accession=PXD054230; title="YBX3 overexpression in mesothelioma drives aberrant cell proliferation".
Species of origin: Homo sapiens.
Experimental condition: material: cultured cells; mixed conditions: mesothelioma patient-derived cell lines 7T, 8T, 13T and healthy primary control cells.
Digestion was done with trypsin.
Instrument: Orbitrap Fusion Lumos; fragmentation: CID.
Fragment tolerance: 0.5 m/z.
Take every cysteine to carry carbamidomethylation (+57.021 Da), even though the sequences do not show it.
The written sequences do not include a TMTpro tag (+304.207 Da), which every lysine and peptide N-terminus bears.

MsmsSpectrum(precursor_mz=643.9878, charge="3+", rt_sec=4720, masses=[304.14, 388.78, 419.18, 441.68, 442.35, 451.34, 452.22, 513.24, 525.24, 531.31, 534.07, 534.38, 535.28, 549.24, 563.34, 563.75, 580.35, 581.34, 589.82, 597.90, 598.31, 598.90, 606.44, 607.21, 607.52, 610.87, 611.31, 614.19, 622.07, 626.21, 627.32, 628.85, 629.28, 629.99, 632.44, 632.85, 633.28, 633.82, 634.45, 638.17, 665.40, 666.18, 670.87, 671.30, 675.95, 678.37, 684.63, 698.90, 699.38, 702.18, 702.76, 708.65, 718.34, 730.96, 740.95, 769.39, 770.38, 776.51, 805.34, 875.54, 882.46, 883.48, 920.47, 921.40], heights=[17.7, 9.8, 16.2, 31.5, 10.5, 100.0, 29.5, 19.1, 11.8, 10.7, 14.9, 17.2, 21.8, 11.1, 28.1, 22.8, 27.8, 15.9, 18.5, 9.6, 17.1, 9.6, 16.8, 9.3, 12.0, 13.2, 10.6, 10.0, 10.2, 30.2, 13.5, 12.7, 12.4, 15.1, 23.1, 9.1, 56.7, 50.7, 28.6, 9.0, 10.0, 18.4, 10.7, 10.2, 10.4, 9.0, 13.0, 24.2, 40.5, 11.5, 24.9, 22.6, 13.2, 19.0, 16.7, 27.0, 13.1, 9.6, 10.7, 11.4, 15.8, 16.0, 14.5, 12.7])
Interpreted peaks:
m/z 304.14: y(2)
m/z 419.18: y(3)
m/z 718.34: y(6)
m/z 805.34: y(7)
m/z 920.47: y(8)
m/z 535.28: b(2)
m/z 606.44: b(3)
m/z 769.39: b(4)
m/z 882.46: b(5)
m/z 563.34: b(7)++
m/z 629.28: y(5)-H2O
m/z 633.28: b(9)-H2O++
m/z 770.38: b(4) isotope
Best candidate: MVAYLQDSALDDER (confidence 0.99)
Calculated monoisotopic mass: 1928.9474 Da | Precursor error: -3.0 ppm | Explained intensity: 22% | Protein match: GRB10-interacting GYF protein 2 (GIGYF2, Q6Y7W6) | Residues: 498-511 | Taxon: Homo sapiens | Measured neutral mass: 1928.942 Da | Residues the ladder does not order: M1-V2, A9-D11, E13-R14